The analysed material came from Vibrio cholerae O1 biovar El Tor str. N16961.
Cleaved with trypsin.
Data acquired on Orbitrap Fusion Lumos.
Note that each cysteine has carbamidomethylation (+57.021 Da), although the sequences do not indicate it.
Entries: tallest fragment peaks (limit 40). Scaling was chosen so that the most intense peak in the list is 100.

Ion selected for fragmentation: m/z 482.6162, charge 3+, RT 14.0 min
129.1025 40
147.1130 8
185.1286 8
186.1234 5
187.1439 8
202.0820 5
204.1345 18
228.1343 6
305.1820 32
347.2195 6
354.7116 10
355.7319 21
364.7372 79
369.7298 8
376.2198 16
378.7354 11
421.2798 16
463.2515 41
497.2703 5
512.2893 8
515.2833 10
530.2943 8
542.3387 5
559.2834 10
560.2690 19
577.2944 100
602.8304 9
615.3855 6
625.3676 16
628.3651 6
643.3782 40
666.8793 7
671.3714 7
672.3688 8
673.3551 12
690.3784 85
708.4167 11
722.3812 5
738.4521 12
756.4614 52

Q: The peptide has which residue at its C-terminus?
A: K = lysine.

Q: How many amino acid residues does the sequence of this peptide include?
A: 14 residues.

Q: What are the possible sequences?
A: IKKGDTILNSATGK, 99%

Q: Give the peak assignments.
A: y1 +K (147.1130) | y2 +G (204.1345) | y3 +T (305.1820) | y4 +A (376.2198) | y5 +S (463.2515) | y6 +N (577.2944) | y7 +L (690.3784) | y12++ (602.8304) | y13++ +K (666.8793) | b6 (643.3782) | b7 +I (756.4614) | b7++ (378.7354) | y1-H2O (129.1025) | y2-H2O (186.1234) | y6-H2O (559.2834) | y6-NH3 (560.2690) | y7-H2O (672.3688) | y7-NH3 (673.3551) | b6-H2O (625.3676) | b7-H2O (738.4521) | b7-H2O++ (369.7298) | a6 (615.3855) | internal NS (202.0820) | internal LN (228.1343)

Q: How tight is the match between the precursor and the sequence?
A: The error is +1.3 ppm, given a calculated m/z of 482.6156.

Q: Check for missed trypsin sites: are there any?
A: 2; cleavage was missed after K2 and K3.

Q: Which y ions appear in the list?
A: y1, y2, y3, y4, y5, y6, y7, y12 and y13.